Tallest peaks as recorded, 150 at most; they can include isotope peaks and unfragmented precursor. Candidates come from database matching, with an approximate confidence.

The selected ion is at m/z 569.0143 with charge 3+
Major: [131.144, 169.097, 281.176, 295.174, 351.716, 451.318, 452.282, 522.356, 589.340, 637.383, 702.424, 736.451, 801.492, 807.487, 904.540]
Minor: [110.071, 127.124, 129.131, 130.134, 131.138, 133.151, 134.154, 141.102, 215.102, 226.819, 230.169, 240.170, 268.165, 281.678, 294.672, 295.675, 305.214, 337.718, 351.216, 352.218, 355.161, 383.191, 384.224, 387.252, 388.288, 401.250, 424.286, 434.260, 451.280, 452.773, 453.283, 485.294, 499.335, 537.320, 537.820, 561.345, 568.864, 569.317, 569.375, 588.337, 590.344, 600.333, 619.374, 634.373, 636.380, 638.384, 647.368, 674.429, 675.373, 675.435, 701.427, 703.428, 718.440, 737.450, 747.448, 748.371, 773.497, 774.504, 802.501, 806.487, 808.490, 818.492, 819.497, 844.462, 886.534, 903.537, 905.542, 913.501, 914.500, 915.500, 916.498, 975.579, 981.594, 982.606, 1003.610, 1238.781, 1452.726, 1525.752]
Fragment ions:
451.318,y(1)
522.356,y(2)
637.383,y(3)
736.451,y(4)
807.487,y(5)
904.540,y(6)
452.773,y(6)²⁺
1003.610,y(7)
452.282,b(1)
589.340,b(2)
295.174,b(2)²⁺
702.424,b(3)
351.716,b(3)²⁺
801.492,b(4)
401.250,b(4)²⁺
485.294,b(6)²⁺
619.374,y(3)-H2O
718.440,y(4)-H2O
886.534,y(6)-H2O
424.286,a(1)
561.345,a(2)
674.429,a(3)
773.497,a(4)
141.102,internal-PA-CO
169.097,internal-PA
215.102,internal-VD
268.165,internal-VPA
383.191,internal-PAVD
110.071,H immonium
305.214,intact tag
127.124,reporter ion
129.131,reporter ion
130.134,reporter ion
131.138,reporter ion
131.144,reporter ion
133.151,reporter ion
134.154,reporter ion
295.675,b(2)²⁺ 13C
352.218,b(3)²⁺ 13C
453.283,b(1) 13C
590.344,b(2) 13C
638.384,y(3) 13C
675.435,a(3) 13C
703.428,b(3) 13C
737.450,y(4) 13C
774.504,a(4) 13C
802.501,b(4) 13C
808.490,y(5) 13C
905.542,y(6) 13C
Rank 1: (tmtpro)-FHLVPAVDAK(tmtpro) 99%
Modified residues: a TMTpro tag on the N-terminus and a TMTpro tag on K10
Molecular formula: C68[13C]14H131N15[15N]4O19
Theoretical neutral mass: 1704.0220 Da
Precursor mass error: -0.5 ppm
Share of listed intensity explained: 85%
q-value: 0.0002
Neutral mass: 1704.021 Da
Residues the ladder does not order: none

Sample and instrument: Biological source: Bdellovibrio bacteriovorus HD100. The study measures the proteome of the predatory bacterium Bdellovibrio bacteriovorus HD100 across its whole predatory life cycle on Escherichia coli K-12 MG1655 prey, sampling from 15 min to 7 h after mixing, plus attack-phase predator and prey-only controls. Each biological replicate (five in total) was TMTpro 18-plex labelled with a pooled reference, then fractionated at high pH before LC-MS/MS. Conditions of this sample: strain: HD100 and K-12 MG1655; material: cell pellet; genotype: wild type; medium: Ca/HEPES buffer. Proteins were subjected to digestion with trypsin. Note that the instrument was Orbitrap Fusion Lumos.